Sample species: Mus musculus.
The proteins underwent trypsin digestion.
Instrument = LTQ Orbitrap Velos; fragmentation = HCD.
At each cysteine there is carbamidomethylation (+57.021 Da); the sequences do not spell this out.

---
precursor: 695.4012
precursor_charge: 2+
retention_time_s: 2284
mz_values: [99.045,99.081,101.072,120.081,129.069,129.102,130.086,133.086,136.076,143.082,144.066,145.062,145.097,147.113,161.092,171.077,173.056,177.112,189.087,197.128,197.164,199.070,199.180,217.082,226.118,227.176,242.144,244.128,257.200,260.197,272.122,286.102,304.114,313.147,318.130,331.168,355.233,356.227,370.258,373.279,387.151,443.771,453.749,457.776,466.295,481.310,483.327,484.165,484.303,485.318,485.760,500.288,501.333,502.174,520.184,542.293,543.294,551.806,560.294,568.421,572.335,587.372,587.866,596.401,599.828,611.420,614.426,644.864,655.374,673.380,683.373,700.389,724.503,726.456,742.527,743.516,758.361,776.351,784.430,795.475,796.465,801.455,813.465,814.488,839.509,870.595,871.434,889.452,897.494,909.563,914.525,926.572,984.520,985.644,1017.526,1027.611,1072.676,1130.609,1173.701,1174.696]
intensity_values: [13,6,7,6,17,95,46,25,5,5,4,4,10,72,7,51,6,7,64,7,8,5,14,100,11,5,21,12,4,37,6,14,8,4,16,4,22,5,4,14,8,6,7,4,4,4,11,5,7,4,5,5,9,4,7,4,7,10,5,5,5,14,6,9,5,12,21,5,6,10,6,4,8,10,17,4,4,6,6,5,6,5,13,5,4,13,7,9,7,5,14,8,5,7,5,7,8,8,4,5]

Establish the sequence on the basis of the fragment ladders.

A precursor at m/z 695.4012 with charge 2+ means a neutral mass of 1388.788 Da.

The y series is read from the C-terminus and starts from water plus a proton (19.018):
y1 147.113: +128.095 = K
y2 260.197: +113.084 = L/I
y3 373.279: +113.082 = L/I
y4 501.333: +128.054 = Q
y5 614.426: +113.093 = L/I
y6 742.527: +128.101 = K
y8 985.644: +243.117 = possibly D + K, or G + W, or R + S (order not shown)
y9 1072.676: +87.032 = S
Step from the last y ion to MH+: 317.12 = possibly M + W (order not shown)

b series, reading in from the N-terminus, initial value a proton (1.007):
b2 217.082: +216.075 = possibly D + T, or E + S (order not shown)
b3 318.130: +101.048 = T
b5 520.184: +202.054 = possibly D + S (order not shown)
b? 889.452: +369.268 = an unread stretch
b? 1017.526: +128.074 = Q
b? 1130.609: +113.083 = L/I
Step from the final b ion to the whole peptide (MH+ - H2O): 241.18 = possibly K + L/I (order not shown)

From b 520.184, y 985.644 and the neutral mass: 115.03 = D
From b 520.184, y 742.527 and the neutral mass: 128.09 = K

Combined: {216.075}TSDKKLQLLK. These steps give only the mass of each gap. Leu and Ile weigh the same, so both are written L.

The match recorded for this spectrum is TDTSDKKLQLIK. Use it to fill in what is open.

The gap of 216.075 is TD, calculated 216.075.
Whole peptide: calculated 1388.787 Da, measured 1388.788.

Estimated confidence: high, 99%
Fragment assignments: 147.113: y1 | 260.197: y2 | 373.279: y3 | 501.333: y4 | 614.426: y5 | 742.527: y6 | 985.644: y8 | 1072.676: y9 | 1173.701: y10 | 587.372: y10++ | 217.082: b2 | 318.130: b3 | 520.184: b5 | 889.452: b8 | 1017.526: b9 | 1130.609: b10 | 129.102: y1-H2O | 130.086: y1-NH3 | 483.327: y4-H2O | 199.070: b2-H2O | 387.151: b4-H2O | 502.174: b5-H2O | 758.361: b7-H2O | 189.087: a2 | 286.102: int(DTS-H2O) | 304.114: int(DTS) | 355.233: int(LQL) | 101.072: Imm-Q | 1174.696: y10 M+1